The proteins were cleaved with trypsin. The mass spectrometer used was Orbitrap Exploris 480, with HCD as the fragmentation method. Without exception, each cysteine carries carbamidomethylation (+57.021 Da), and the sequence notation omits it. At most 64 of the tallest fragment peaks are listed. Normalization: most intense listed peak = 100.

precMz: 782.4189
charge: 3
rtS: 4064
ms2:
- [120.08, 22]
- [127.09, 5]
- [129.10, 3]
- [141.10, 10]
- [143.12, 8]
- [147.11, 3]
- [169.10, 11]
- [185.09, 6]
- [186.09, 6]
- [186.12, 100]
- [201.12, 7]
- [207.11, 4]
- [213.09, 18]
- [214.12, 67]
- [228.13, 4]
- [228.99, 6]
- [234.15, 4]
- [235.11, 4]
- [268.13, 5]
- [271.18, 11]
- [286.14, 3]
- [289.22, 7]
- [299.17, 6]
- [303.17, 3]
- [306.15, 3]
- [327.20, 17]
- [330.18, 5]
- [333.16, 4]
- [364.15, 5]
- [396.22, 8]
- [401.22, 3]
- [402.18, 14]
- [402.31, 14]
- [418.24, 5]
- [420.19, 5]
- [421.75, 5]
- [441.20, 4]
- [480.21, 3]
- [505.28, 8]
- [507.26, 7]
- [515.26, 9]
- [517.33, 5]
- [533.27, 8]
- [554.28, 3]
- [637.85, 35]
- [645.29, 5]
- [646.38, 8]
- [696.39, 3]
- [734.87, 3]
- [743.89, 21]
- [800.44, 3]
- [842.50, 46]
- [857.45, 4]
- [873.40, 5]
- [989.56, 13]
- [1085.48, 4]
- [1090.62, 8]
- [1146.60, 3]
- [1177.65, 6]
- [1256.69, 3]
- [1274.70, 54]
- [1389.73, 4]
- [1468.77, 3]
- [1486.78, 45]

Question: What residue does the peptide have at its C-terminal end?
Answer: That is lysine (K).

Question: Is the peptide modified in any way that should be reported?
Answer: Yes, record methylation on K21.

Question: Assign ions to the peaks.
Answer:
147.11 y1
289.22 y2
402.31 y3
517.33 y4
646.38 y5
842.50 y7
421.75 y7++
989.56 y8
1090.62 y9
1177.65 y10
1274.70 y11
637.85 y11++
1389.73 y12
1486.78 y13
743.89 y13++
800.44 y14++
857.45 y16++
214.12 b2
327.20 b3
129.10 y1-H2O
1256.69 y11-H2O
1468.77 y13-H2O
396.22 b4-H2O
186.12 a2
185.09 PS internal
186.09 AGG internal
201.12 IS internal
207.11 SF-CO internal
213.09 PD internal
228.13 GGL internal
235.11 SF internal
268.13 PST-H2O internal
286.14 PST internal
299.17 AGGL internal
306.15 SFA internal
333.16 FAGG internal
441.20 PVED internal
554.28 PVEDI internal
645.29 PDPSTF internal
120.08 immonium F

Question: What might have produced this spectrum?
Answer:
1. NVISFAGGLPDPSTFPVEDIK[+14.0157]K, probability 0.85